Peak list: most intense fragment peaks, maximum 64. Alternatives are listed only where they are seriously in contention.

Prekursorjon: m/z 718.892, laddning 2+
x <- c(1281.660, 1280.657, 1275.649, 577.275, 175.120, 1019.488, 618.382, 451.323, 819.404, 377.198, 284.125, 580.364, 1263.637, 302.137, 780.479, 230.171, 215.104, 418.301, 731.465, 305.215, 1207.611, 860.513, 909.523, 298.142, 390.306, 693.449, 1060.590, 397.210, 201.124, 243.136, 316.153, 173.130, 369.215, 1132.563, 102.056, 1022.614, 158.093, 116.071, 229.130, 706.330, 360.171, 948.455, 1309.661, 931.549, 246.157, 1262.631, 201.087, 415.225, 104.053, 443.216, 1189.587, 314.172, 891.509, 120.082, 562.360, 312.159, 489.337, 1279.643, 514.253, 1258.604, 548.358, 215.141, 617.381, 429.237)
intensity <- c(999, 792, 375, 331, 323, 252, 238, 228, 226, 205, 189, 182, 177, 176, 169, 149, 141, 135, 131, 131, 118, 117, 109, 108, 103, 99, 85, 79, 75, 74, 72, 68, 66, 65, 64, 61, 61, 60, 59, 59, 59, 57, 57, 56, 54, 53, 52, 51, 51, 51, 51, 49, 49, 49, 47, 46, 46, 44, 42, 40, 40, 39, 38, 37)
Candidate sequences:
  [TMTpro]-IAEIEAEMAR 99%
Elemental formula: C55[13C]7H106N14[15N]2O20S
Calculated mass: 1435.7666 Da
Bond coverage: 9 of 9
Protein: Developmentally-regulated GTP-binding protein 1 (Drg1, P32233)
Residues: 8-17
Taxon: Mus musculus
Measured neutral mass: 1435.769 Da
Assigned peaks: 577.275 y5+; 175.120 y1+; 1019.488 y9+; 618.382 b3+; 819.404 y7+; 377.198 y3+; 418.301 b1+; 731.465 b4+; 305.215 cleaved tag; 860.513 b5+; 390.306 a1+; 1060.590 b7+; 102.056 Imm-E; 158.093 y1-NH3+; 229.130 y2-NH3+; 706.330 y6+; 360.171 y3-NH3+; 948.455 y8+; 931.549 b6+; 246.157 y2+; 104.053 Imm-M; 443.216 int. AEIE; 314.172 int. AEI; 489.337 b2+

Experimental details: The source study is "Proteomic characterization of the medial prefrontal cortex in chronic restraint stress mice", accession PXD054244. Biological source: Mus musculus. Sample conditions: material: medial prefrontal cortex. Digestion of the proteins employed trypsin. The instrument was Orbitrap Fusion Lumos.